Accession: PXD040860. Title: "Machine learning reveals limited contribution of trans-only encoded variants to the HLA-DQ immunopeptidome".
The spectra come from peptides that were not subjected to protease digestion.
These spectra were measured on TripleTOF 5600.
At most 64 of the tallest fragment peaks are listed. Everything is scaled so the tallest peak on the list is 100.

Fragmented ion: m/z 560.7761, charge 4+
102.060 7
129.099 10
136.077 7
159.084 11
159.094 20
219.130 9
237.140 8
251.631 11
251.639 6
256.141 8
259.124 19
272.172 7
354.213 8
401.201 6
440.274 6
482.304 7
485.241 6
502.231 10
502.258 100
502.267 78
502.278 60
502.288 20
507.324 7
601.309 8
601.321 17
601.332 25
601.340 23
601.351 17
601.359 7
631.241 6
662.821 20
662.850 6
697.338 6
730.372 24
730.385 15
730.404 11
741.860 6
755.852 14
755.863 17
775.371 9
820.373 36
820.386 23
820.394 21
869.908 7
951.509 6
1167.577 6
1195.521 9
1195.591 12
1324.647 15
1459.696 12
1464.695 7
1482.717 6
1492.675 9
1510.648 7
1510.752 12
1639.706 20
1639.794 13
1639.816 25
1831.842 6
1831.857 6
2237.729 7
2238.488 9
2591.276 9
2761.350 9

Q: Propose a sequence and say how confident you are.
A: KPQKPWWEDEWEVPRET 0.99

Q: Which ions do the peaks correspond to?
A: {"159.094": "immonium W", "251.631": "y4^2", "354.213": "b3", "482.304": "b4", "485.241": "y4-17", "502.258": "y4", "601.332": "y5", "662.821": "b10^2", "730.372": "y6", "755.863": "b11^2", "820.386": "b12^2", "869.908": "b13^2", "951.509": "b7", "1195.591": "b9", "1324.647": "b10", "1482.717": "a11", "1492.675": "b11-18", "1510.752": "b11", "1639.794": "b12"}

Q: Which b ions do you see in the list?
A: b3, b4, b7, b9, b10, b11, b12 and b13.